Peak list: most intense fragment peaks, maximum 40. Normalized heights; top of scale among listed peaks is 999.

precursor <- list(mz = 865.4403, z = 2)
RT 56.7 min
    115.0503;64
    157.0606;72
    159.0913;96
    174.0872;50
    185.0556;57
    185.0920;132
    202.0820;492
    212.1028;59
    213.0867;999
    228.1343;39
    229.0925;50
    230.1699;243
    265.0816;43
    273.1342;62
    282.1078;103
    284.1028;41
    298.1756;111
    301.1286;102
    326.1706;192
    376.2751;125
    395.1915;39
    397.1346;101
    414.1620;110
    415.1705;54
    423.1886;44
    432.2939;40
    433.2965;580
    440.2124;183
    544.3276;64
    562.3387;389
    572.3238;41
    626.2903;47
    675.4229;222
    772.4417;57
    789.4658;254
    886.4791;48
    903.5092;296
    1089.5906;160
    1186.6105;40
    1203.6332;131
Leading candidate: SNPDINWNNLEGK[+229.1629]
Confidence: 0.99
PTMs: a TMT 6/10/11-plex tag on K13
Chemical formula: C72[13C]4H117N20[15N]O25
Theoretical neutral mass: 1728.8634 Da
Precursor mass error: +1.5 ppm
Share of listed intensity explained: 92%
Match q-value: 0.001
Measured neutral mass: 1728.866 Da
Peak assignments:
213.0867 internal PD
433.2965 y2
202.0820 b2
562.3387 y3
903.5092 y6
789.4658 y5
230.1699 intact tag
675.4229 y4
326.1706 internal PDI
440.2124 internal NPDI
1089.5906 y7
185.0920 internal PD-CO
1203.6332 y8
376.2751 y1
414.1620 b4
282.1078 b3-NH3
301.1286 internal NW
397.1346 b4-NH3
159.0913 immonium W
544.3276 y3-H2O
273.1342 internal NW-CO
212.1028 internal NP
185.0556 b2-NH3
772.4417 y5-NH3
415.1705 internal NWN
229.0925 internal NN
174.0872 a2
886.4791 y6-NH3
626.2903 internal PDINW
1186.6105 y8-NH3
228.1343 internal IN

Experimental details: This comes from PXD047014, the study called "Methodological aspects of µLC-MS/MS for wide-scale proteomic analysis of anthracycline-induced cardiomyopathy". The sample is from Oryctolagus cuniculus. The sample: strain: New Zealand White; material: left ventricular myocardium; tmt channels: daunorubicin-treated and saline control, 3 animals each. The digestion used trypsin. Fragmentation was carried out by HCD, with Q Exactive as the instrument.